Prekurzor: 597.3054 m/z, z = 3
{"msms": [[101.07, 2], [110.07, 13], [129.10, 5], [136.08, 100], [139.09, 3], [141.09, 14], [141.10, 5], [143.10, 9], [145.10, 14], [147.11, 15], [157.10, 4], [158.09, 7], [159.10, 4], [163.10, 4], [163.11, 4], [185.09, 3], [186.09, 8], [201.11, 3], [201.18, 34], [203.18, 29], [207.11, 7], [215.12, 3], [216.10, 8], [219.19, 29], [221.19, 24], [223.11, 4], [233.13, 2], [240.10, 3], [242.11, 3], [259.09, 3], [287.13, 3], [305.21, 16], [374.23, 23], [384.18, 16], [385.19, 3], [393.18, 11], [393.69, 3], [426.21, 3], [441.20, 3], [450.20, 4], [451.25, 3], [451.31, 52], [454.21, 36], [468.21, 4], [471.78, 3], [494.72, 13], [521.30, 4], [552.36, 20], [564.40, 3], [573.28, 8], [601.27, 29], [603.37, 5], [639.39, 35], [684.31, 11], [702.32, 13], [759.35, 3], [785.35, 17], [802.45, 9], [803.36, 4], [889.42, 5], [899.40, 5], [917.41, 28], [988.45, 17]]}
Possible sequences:
* [+304.2054]-C[+45.9877]FTTNAYSTK[+304.2054] (0.99)
Mods: an iTRAQ 8-plex tag on the N-terminus, methylthio (MMTS) blocking on C1 and an iTRAQ 8-plex tag on K10; Elemental formula: C64[13C]14H124N18[15N]2O23S2; Matched intensity: 55%; Cleavages seen: 9 of 9; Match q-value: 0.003; Observed mass: 1788.894 Da; Specificity: one end was not made by the enzyme
Identified fragments: {"136.08": "immonium Y", "451.31": "y1", "454.21": "b1", "639.39": "y3", "601.27": "b2", "917.41": "b5", "552.36": "y2", "988.45": "b6", "785.35": "b4-18", "305.21": "cleaved tag", "702.32": "b3", "684.31": "b3-18", "802.45": "y4", "186.09": "int NA", "573.28": "a2", "216.10": "int TN", "158.09": "int NA-28", "899.40": "b5-18", "803.36": "b4", "287.13": "int TNA", "426.21": "a1"}

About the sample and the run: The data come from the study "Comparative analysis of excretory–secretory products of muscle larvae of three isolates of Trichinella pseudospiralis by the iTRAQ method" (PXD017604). The sample analysed here came from Trichinella pseudospiralis. Sample details: material: excretory-secretory products of muscle larvae; time: muscle larva stage; isolates mixed: USA, Australia, Russia (2 channels each). Cleavage enzyme: trypsin. The spectra were recorded on Q Exactive.